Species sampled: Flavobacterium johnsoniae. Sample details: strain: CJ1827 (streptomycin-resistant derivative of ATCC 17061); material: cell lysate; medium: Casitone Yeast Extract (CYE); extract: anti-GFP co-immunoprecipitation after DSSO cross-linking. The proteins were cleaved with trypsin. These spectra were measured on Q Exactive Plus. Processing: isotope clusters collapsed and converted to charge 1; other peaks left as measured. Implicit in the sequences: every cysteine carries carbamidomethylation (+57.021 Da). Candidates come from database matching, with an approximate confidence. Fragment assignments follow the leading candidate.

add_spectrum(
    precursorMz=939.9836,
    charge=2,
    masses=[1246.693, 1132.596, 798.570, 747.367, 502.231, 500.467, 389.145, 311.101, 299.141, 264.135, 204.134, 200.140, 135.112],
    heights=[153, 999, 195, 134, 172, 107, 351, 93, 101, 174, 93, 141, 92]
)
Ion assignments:
204.134  y2 +GK
1132.596  y11
747.367  b6
389.145  b3-NH3
502.231  b4-NH3
264.135  a2
Best match: QYNLDLPNTAGDILFGK
Chance of being right: 0.60